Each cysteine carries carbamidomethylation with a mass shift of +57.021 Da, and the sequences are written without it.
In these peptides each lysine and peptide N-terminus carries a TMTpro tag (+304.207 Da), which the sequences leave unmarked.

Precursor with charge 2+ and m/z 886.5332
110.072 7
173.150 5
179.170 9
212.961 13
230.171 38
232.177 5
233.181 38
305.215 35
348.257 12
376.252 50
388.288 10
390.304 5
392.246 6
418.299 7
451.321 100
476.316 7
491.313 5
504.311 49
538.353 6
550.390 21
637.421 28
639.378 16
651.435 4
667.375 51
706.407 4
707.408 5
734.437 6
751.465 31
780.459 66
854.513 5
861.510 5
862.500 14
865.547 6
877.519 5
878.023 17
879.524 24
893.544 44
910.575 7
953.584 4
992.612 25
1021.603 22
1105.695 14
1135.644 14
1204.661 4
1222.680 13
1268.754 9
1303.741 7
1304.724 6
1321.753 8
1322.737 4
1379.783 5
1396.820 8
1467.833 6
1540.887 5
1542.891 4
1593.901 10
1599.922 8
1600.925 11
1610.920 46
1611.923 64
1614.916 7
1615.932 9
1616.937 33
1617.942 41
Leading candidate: AQYLLQNSVK - near certain, 99%
PTMs: only the fixed ones
Chemical formula: C68[13C]14H136N16[15N]4O22
Precursor mass error: +1.7 ppm
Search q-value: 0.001
Precursor neutral mass: 1771.052 Da
Specificity: one end was not made by the enzyme
Peaks accounted for:
110.072 7 ?
173.150 5 ?
179.170 9 ?
212.961 13 ?
230.171 38 ?
232.177 5 ?
233.181 38 ?
305.215 35 cleaved tag
348.257 12 a1+
376.252 50 b1+
388.288 10 ?
390.304 5 ?
392.246 6 ?
418.299 7 ?
451.321 100 y1+
476.316 7 a2+
491.313 5 ?
504.311 49 b2+
538.353 6 ?
550.390 21 y2+
637.421 28 y3+
639.378 16 a3+
651.435 4 ?
667.375 51 b3+
706.407 4 ?
707.408 5 ?
734.437 6 y4-NH3+
751.465 31 y4+
780.459 66 b4+
854.513 5 ?
861.510 5 y5-H2O+
862.500 14 y5-NH3+
865.547 6 a5+
877.519 5 ?
878.023 17 parent-NH3++
879.524 24 y5+
893.544 44 b5+
910.575 7 ?
953.584 4 ?
992.612 25 y6+
1021.603 22 b6+
1105.695 14 y7+
1135.644 14 b7+
1204.661 4 b8-H2O+
1222.680 13 b8+
1268.754 9 y8+
1303.741 7 b9-H2O+
1304.724 6 b9-NH3+
1321.753 8 b9+
1322.737 4 ?
1379.783 5 y9-NH3+
1396.820 8 y9+
1467.833 6 ?
1540.887 5 ?
1542.891 4 ?
1593.901 10 ?
1599.922 8 ?
1600.925 11 ?
1610.920 46 ?
1611.923 64 ?
1614.916 7 ?
1615.932 9 ?
1616.937 33 ?
1617.942 41 ?

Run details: The sample material stems from Homo sapiens. Sample details: material: cells; health: childhood B cell precursor acute lymphoblastic leukemia; extract: soluble protein after heat treatment; fraction: 57. Peptides were produced with trypsin as the protease. The fragmentation method was HCD, and the measurements were made on Q Exactive HF.